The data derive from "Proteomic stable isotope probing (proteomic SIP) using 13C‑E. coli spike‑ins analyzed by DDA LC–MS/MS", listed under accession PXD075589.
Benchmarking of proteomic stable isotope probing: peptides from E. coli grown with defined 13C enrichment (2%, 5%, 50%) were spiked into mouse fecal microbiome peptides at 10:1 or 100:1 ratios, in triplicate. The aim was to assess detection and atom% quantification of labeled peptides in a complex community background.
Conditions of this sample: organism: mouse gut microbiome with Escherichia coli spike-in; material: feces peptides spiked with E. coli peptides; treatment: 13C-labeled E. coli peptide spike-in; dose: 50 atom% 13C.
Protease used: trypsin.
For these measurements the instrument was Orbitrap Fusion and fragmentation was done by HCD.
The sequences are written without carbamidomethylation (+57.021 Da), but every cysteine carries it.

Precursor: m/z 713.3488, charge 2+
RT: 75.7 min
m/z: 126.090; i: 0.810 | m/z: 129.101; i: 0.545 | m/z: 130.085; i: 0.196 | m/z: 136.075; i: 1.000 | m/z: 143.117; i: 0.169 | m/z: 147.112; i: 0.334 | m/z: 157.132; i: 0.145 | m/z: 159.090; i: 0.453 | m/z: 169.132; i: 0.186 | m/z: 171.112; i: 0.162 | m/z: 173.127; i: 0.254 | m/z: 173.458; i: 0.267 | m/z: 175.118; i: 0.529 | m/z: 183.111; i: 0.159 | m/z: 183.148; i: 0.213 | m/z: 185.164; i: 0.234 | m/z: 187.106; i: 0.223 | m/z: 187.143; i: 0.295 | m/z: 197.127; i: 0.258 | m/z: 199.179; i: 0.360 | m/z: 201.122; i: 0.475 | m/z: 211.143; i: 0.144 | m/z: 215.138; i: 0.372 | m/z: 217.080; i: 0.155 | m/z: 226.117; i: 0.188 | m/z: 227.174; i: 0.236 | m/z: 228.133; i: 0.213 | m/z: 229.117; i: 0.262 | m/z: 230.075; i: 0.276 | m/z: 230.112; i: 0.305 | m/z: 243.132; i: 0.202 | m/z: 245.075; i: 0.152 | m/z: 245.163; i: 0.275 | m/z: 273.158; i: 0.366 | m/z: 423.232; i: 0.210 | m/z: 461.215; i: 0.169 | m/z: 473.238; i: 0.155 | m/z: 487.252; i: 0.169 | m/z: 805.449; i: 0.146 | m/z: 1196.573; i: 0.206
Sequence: TQMMEAIEAVFR
Probability correct: 0.90
Modifications: none | Cleavages seen: 3 of 11 | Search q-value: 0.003 | Neutral mass: 1424.683 Da
Peaks accounted for:
y1	175.12
b2	230.11
y7	805.45
y10	1196.57